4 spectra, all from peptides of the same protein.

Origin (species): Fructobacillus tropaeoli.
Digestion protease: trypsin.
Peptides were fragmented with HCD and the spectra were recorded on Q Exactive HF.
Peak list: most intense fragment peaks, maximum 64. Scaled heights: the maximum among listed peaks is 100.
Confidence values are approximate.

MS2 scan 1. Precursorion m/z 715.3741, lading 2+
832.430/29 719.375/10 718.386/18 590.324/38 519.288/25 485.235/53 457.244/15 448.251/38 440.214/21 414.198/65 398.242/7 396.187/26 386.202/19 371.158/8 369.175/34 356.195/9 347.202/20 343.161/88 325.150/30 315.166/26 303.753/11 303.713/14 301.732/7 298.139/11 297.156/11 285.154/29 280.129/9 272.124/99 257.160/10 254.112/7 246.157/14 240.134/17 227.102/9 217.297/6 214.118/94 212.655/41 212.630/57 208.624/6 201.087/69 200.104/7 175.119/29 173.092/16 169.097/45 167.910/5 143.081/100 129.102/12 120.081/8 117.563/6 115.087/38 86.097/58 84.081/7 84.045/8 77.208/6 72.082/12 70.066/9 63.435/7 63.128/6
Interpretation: AAAEAAINQAATTAR - firm
Fragment annotation: E-H2O immonium (84.045); L/I immonium (86.097); a2 (115.087); b2 (143.081); internal AT (173.092); y1 (175.119); internal QA (200.104); internal AE (201.087); b3 (214.118); y2 (246.157); internal AAE-H2O (254.112); internal AAE (272.124); a4 (315.166); b4-H2O (325.150); b4 (343.161); y3 (347.202); internal INQ (356.195); a5 (386.202); b5-H2O (396.187); b5 (414.198); y4 (448.251); a6 (457.244); b6 (485.235); y5 (519.288); y6 (590.324); y7 (718.386); y8 (832.430)

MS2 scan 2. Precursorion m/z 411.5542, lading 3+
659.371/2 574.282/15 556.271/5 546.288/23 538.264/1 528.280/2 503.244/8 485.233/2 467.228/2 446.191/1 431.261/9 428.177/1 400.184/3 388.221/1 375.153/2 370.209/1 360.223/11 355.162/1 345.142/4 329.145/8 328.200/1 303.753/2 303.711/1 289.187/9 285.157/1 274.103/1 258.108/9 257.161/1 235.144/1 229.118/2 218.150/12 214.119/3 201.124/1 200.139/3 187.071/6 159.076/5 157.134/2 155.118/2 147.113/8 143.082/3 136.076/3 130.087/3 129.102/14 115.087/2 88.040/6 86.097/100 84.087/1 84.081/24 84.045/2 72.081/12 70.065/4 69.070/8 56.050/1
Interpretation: KTASDAIDAAAAK - firm
Fragment annotation: K-NH3 immonium (84.081); L/I immonium (86.097); D immonium (88.040); internal AA-CO (115.087); y1-H2O (129.102); y1-NH3 (130.087); internal AA (143.082); y1 (147.113); internal AS (159.076); internal DA (187.071); y2-H2O (200.139); y2-NH3 (201.124); internal AAA (214.119); y2 (218.150); internal ID (229.118); internal DAA (258.108); internal ASD (274.103); internal AAAA (285.157); y3 (289.187); internal DAAA (329.145); internal ASDA (345.142); y4 (360.223); b4-H2O (370.209); internal TASD (375.153); b4 (388.221); y5 (431.261); b5-H2O (485.233); b5 (503.244); y6-H2O (528.280); y6 (546.288); b6-H2O (556.271); b6 (574.282); y7 (659.371)

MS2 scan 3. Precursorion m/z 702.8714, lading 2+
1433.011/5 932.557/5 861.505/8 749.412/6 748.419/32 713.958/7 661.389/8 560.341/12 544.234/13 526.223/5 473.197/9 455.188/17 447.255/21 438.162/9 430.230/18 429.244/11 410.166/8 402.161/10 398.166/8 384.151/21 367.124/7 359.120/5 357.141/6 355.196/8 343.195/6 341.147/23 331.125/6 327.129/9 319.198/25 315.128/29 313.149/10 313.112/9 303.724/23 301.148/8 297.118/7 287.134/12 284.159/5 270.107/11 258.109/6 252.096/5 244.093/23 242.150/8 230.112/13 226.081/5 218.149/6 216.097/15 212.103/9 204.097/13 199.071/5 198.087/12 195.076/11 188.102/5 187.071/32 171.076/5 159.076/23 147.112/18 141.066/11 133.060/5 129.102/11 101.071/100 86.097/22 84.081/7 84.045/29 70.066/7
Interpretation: ADQSAALSTIQTAK - firm
Fragment annotation: Q-NH3 immonium (84.045); K-NH3 immonium (84.081); L/I immonium (86.097); Q immonium (101.071); y1-H2O (129.102); y1 (147.112); a2 (159.076); b2 (187.071); internal QS-CO (188.102); internal QS-H2O (198.087); internal QT-H2O (212.103); internal QS (216.097); y2 (218.149); internal QT (230.112); internal IQ (242.150); internal DQ (244.093); a3 (287.134); b3-H2O (297.118); internal QTA (301.148); internal DQS-H2O (313.112); b3 (315.128); y3 (319.198); internal DQS (331.125); internal TIQ (343.195); b4-H2O (384.151); b4 (402.161); y4-H2O (429.244); y4-NH3 (430.230); y4 (447.255); b5-H2O (455.188); b5 (473.197); b6-H2O (526.223); b6 (544.234); y5 (560.341); y6 (661.389); y7 (748.419); y8 (861.505)

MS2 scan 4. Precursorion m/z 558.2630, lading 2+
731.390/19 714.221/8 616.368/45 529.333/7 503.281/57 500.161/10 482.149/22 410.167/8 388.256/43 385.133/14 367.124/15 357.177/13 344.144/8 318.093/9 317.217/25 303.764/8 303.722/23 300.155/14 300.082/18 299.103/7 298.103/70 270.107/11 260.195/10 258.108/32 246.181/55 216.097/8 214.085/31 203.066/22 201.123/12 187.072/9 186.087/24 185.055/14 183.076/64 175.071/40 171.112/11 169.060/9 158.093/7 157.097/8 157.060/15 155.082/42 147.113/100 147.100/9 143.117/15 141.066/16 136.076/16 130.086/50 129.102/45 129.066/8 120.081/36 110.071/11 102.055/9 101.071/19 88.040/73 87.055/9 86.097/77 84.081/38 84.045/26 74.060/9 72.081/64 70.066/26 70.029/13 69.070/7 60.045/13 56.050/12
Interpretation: [-17.0265]-QADSDIDAAVK - firm
Fragment annotation: S immonium (60.045); V immonium (72.081); a1 (84.045); K-NH3 immonium (84.081); L/I immonium (86.097); D immonium (88.040); Q immonium (101.071); y1-H2O (129.102); y1-NH3 (130.086); internal AV-CO (143.117); y1 (147.113); a2 (155.082); internal AV (171.112); internal DS-CO (175.071); b2 (183.076); internal DS-H2O (185.055); internal AD (187.072); internal DS (203.066); y2 (246.181); internal DAA (258.108); a3 (270.107); b3 (298.103); internal DSD-H2O (300.082); internal IDA (300.155); y3 (317.217); internal DSD (318.093); internal DID (344.144); internal DAAV (357.177); b4-H2O (367.124); b4 (385.133); y4 (388.256); b5-H2O (482.149); b5 (500.161); y5 (503.281); y6 (616.368); y7 (731.390)

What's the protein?
Exopolysaccharide export protein/domain GumC/Wzc1 (GumC) (R53137_KAKDMLNK_00104, A0ABN9YNG7).